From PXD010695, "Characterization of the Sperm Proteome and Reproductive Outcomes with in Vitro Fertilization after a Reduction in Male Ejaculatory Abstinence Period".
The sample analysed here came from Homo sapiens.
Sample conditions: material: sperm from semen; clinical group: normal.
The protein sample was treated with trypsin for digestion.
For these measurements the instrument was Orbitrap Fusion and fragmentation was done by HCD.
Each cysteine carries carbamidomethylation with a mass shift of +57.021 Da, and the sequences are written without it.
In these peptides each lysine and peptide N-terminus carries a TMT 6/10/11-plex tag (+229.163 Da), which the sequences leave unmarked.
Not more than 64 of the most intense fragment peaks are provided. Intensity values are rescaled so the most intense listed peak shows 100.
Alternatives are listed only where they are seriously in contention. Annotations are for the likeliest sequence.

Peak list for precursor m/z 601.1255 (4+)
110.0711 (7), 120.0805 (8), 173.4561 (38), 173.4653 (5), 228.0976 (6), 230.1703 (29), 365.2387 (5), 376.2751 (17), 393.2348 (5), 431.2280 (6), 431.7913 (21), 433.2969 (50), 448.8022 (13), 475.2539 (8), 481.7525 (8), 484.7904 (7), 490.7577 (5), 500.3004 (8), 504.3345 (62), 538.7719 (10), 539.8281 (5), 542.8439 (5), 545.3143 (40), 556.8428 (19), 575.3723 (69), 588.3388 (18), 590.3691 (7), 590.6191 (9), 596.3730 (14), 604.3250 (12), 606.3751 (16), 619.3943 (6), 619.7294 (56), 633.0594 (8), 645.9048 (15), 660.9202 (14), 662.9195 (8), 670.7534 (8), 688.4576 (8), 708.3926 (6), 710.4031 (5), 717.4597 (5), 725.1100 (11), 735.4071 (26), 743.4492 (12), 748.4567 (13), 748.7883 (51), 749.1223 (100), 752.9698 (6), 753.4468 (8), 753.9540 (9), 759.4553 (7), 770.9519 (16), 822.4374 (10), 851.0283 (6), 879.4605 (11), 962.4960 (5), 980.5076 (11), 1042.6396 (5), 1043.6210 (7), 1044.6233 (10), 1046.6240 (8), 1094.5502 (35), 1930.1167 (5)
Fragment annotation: 230.1703 intact tag | 376.2751 y1 | 448.8022 y3++ | 484.7904 b7++ | 545.3143 b3 | 619.7294 y12+++ | 660.9202 y7++ | 717.4597 y8++ | 753.4468 b12++ | 753.9540 b12++ isotope
Proposed peptide: SIDGPIRLPIVDKYK (confidence 0.90)
Modified residues: only the fixed ones; Molecular formula: C103[13C]12H192N23[15N]3O28; Calculated mass: 2400.4713 Da; Mass error: +0.7 ppm; Matched intensity: 19%; Bonds covered: 5 of 14; Protein: Eukaryotic peptide chain release factor GTP-binding subunit ERF3B (GSPT2, Q8IYD1); Measured neutral mass: 2400.473 Da; Order taken from the database: S1-D3, G4-R7, P9-D12, K13-Y14